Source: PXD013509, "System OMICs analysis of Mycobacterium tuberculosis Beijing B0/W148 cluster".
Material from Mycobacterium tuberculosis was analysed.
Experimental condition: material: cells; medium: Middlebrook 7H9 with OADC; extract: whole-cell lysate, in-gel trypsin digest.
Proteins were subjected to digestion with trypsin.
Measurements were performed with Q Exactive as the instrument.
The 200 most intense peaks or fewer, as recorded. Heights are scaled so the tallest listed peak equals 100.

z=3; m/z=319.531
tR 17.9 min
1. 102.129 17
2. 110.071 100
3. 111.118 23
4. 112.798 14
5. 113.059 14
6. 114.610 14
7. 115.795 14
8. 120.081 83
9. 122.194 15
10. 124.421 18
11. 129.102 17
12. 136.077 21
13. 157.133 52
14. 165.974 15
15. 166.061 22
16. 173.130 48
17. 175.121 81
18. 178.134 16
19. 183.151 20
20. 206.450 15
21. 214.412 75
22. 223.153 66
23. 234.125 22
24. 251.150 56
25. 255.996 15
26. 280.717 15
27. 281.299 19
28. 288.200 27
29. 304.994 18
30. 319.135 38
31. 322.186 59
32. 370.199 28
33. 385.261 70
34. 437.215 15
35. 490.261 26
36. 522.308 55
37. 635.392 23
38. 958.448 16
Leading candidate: ALHIHPIR
Match confidence: 99%
PTMs: none | Elemental formula: C44H73N15O9 | Theoretical neutral mass: 955.5716 Da | Share of listed intensity explained: 37% | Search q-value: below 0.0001 | Organism: Mycobacterium tuberculosis | Observed mass: 955.571 Da | Order taken from the database: A1-H3
Assignments: {"175.121": "y1", "288.200": "y2", "385.261": "y3", "522.308": "y4", "635.392": "y5", "322.186": "b3", "157.133": "a2", "110.071": "imm(H)"}